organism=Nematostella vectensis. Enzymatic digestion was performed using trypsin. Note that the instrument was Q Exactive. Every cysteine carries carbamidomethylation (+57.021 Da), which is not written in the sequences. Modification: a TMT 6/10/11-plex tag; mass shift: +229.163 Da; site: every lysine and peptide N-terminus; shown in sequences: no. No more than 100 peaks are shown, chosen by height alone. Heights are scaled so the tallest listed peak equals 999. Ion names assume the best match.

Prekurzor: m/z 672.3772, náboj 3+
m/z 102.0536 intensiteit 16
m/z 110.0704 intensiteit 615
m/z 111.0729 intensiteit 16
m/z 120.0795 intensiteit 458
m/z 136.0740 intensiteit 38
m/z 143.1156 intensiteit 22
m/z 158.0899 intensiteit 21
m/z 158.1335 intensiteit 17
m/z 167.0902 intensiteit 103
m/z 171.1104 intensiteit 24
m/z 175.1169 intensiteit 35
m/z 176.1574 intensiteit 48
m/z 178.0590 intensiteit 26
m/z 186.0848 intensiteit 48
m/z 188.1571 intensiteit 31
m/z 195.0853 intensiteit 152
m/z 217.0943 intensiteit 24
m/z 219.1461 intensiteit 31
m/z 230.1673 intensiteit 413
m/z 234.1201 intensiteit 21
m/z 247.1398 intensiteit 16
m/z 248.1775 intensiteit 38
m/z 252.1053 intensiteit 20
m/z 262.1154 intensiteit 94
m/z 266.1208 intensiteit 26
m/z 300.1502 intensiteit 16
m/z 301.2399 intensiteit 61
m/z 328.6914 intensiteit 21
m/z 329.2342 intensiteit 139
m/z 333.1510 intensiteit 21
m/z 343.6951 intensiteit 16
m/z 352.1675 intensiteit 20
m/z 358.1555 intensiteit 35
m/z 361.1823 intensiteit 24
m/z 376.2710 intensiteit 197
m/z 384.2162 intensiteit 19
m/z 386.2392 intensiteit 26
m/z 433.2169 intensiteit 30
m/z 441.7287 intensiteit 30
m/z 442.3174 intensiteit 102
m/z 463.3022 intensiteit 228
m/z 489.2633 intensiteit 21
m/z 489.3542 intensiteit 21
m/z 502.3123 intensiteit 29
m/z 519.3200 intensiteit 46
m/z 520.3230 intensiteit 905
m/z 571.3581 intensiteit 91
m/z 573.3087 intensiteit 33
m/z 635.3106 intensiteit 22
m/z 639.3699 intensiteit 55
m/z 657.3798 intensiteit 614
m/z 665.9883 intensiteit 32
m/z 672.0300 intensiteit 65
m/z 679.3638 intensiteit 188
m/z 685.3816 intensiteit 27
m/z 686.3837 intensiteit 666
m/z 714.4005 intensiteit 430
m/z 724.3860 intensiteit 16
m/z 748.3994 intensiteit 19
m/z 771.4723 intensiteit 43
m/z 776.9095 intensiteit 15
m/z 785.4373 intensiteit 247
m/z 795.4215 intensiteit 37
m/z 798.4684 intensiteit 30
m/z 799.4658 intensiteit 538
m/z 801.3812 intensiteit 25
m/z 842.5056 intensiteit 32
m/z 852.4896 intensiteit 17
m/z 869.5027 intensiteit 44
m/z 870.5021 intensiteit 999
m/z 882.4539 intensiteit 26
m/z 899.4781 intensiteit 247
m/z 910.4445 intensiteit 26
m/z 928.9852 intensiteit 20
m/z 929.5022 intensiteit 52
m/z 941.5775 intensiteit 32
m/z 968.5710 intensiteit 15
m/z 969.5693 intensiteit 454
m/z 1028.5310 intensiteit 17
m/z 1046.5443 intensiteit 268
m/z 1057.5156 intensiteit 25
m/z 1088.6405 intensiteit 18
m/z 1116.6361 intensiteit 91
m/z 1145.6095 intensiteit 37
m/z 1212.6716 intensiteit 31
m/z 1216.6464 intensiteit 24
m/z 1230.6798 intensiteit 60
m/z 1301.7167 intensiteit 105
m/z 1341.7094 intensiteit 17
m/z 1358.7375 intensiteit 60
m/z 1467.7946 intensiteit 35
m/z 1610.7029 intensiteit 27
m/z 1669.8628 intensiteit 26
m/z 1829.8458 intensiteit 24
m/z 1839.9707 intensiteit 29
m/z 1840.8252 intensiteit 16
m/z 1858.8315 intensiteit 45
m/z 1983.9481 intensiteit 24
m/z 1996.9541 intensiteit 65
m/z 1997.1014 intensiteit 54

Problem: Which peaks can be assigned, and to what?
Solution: y1 376.2710; y2 463.3022; y3 520.3230; y4 657.3798; y5 714.4005; y6 785.4373; y7 899.4781; y8 1046.5443; y9 1145.6095; y9^2 573.3087; y10 1216.6464; b1 329.2342; b2 442.3174; b3 571.3581; b4 686.3837; b5 799.4658; b6 870.5021; b7 969.5693; b8 1116.6361; b9 1230.6798; b10 1301.7167; b11 1358.7375; b12^2 748.3994; b13^2 776.9095; y3-H2O 502.3123; y4-H2O 639.3699; y6-H2O^2 384.2162; y7-NH3 882.4539; y7-NH3^2 441.7287; y8-H2O 1028.5310; y14-NH3 1669.8628; b6-H2O 852.4896; b9-H2O 1212.6716; b11-NH3 1341.7094; a1 301.2399; a5 771.4723; a6 842.5056; a7 941.5775; a8 1088.6405; int. AV-CO 143.1156; int. NA-CO 158.0899; int. GH-CO 167.0902; int. AV 171.1104; int. NA 186.0848; int. GH 195.0853; int. VF-CO 219.1461; int. FN-CO 234.1201; int. VF 247.1398; int. GHG 252.1053; int. FN 262.1154; int. AGH 266.1208; int. DIA 300.1502; int. FNA 333.1510; int. LED 358.1555; int. VFN 361.1823; Imm-E 102.0536; Imm-H 110.0704; Imm-F 120.0795; cleaved tag 230.1673; Imm-H M+1 111.0729

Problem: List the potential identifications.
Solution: VLEDIAVFNAGHGSK
How sure: 99%

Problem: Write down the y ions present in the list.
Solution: y1, y2, y3, y4, y5, y6, y7, y8, y9 and y10.

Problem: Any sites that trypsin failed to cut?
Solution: The peptide contains none.